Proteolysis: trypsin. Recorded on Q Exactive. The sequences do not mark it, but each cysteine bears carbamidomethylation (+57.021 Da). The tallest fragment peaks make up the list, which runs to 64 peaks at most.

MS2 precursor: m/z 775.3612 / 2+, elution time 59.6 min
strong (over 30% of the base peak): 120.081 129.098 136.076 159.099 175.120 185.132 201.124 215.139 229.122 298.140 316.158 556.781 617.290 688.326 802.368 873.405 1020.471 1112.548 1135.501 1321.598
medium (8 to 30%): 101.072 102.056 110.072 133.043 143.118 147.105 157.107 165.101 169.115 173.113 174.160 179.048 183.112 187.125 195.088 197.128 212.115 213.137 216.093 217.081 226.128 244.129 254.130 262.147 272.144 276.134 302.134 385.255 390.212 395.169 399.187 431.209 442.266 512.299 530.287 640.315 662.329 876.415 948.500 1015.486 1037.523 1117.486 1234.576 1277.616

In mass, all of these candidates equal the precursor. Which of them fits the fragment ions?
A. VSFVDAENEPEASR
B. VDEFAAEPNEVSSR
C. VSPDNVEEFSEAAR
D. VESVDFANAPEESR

D fits best. Matched b and y ion counts: 5 for A, 2 for B, 2 for C and 11 for D.

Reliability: 0.99
Marked peaks: 102.056 (immonium E); 120.081 (immonium F); 157.107 (y1-H2O); 175.120 (y1); 201.124 (a2); 217.081 (int. ES); 229.122 (b2); 262.147 (y2); 298.140 (b3-H2O); 302.134 (int. SVD); 617.290 (y5); 688.326 (y6); 802.368 (y7); 873.405 (y8); 1020.471 (y9); 1117.486 (y10-H2O); 1135.501 (y10); 1234.576 (y11); 1321.598 (y12)